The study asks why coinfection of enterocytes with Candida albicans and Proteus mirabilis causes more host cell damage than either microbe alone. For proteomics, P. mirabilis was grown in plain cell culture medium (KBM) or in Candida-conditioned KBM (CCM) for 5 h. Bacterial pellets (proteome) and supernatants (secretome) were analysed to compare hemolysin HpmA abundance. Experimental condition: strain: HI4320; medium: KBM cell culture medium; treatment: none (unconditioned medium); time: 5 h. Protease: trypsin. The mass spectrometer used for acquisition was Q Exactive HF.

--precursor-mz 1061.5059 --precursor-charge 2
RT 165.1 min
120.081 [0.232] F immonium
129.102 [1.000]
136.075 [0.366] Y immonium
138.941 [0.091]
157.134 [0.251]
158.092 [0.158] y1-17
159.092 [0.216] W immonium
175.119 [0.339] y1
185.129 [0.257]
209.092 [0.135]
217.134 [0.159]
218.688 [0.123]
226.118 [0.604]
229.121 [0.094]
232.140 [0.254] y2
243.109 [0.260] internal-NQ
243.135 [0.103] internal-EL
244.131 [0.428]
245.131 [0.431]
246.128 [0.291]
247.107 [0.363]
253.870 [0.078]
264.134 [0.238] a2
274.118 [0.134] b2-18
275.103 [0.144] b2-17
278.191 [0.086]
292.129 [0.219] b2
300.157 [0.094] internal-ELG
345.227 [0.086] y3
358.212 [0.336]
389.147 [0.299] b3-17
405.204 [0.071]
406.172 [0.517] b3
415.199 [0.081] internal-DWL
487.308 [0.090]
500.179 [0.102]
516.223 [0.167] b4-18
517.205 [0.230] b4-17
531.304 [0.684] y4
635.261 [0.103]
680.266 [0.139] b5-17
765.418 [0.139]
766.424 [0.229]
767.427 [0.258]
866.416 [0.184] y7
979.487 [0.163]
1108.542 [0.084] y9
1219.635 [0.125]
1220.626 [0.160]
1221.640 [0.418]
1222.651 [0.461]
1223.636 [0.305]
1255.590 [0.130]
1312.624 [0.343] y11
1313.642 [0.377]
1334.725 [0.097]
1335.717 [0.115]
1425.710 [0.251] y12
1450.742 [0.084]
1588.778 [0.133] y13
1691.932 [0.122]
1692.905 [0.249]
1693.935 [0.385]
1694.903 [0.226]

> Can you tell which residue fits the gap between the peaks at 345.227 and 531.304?
They sit 186.077 apart, and that matches tryptophan (W) (residue mass 186.079).

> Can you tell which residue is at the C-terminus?
The residue is arginine (R).

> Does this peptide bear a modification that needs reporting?
Negative.

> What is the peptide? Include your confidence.
QYNQYLGFELGYDWLGR
Reliability: 0.99